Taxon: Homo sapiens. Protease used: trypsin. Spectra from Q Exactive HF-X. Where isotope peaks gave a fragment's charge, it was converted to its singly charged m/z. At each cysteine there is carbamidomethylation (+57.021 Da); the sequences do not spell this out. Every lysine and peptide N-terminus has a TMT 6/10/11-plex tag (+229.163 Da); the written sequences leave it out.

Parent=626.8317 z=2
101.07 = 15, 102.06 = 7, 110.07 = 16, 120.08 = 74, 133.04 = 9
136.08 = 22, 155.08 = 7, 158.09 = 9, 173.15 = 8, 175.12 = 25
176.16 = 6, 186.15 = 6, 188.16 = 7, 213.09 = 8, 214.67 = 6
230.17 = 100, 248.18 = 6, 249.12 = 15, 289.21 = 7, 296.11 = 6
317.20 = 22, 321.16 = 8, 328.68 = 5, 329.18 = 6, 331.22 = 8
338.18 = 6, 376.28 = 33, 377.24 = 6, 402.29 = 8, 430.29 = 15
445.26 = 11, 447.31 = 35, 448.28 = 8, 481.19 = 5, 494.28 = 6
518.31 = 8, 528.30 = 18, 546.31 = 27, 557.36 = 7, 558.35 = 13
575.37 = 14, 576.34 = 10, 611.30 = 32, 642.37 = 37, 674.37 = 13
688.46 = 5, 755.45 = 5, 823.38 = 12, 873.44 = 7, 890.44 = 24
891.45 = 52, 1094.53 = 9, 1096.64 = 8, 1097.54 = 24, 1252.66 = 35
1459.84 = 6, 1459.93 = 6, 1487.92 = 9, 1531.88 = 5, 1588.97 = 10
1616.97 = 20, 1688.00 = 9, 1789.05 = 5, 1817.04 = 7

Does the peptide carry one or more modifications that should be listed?
Nope.

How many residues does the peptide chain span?
Length: 8 residues.

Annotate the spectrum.
175.12 -> y1 +R; 338.18 -> y2 +Y; 611.30 -> y4 +IC; 823.38 -> y6 +PD; 317.20 -> b1 +S; 430.29 -> b2 +L; 642.37 -> b4 +PD; 755.45 -> b5 +I; 158.09 -> y1-NH3; 321.16 -> y2-NH3; 481.19 -> y3-NH3; 289.21 -> a1; 402.29 -> a2; 1252.66 -> precursor; 133.04 -> imm(C(cam)); 136.08 -> imm(Y); 230.17 -> intact tag

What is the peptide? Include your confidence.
{"SLPDICYR": "99%"}